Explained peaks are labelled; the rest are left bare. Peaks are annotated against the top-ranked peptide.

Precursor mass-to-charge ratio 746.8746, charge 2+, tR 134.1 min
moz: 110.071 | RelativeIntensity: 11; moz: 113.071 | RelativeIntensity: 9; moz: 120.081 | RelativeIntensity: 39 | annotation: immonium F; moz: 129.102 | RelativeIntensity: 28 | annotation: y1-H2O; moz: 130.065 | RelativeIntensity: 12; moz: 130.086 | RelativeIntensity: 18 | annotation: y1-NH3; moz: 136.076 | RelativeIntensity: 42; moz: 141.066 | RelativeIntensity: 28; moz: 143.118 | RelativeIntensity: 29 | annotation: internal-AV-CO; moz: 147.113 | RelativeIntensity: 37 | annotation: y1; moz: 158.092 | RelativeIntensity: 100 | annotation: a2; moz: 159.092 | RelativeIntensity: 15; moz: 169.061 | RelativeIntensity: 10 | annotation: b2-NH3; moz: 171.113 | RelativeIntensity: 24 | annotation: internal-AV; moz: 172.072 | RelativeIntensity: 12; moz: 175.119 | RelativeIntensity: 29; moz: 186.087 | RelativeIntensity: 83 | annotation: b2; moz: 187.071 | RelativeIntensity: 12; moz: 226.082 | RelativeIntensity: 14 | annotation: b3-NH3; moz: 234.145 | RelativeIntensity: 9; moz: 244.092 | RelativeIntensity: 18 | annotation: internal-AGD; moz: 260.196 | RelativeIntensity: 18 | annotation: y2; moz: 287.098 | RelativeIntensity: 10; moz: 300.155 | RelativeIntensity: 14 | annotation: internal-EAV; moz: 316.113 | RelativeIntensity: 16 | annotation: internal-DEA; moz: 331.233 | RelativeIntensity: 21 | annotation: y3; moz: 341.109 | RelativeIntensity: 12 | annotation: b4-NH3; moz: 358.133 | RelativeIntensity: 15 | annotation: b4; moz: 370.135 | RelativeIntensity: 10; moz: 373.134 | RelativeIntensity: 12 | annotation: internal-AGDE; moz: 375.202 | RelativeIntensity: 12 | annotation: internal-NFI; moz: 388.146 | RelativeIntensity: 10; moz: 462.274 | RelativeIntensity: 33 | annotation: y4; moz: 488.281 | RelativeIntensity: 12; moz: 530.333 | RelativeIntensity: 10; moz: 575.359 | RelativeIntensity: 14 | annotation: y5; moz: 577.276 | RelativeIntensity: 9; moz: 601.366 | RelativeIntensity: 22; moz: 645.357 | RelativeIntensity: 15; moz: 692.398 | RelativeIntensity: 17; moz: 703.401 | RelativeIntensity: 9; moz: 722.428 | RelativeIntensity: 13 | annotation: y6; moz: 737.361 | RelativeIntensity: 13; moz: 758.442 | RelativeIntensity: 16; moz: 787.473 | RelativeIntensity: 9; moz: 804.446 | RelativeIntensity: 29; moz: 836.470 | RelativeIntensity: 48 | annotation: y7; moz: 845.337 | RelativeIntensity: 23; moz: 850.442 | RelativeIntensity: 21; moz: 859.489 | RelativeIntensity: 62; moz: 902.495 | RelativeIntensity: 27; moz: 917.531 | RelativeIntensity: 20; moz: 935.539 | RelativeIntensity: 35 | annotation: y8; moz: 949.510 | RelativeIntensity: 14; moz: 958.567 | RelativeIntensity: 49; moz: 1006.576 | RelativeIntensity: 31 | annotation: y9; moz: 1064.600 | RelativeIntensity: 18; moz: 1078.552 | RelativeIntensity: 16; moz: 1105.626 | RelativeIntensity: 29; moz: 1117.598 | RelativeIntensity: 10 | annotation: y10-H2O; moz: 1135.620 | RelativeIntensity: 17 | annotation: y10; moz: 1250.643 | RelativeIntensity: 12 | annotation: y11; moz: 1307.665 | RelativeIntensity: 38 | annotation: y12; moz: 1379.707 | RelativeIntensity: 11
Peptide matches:
- NAGDEAVNFIMAIK - 0.99
PTMs: none
Chemical formula: C65H105N17O21S
Explained intensity: 54%
Cleavages seen: 12 of 13
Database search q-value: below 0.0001
From protein: 1,25-dihydroxyvitamin D(3) 24-hydroxylase, mitochondrial (CYP24A1, Q07973)
Location: 230-243
Order taken from the database: N1-A2

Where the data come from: Organisms in this study: Homo sapiens and Mus musculus. Proteins were subjected to digestion with trypsin. Instrument for these spectra: Q Exactive.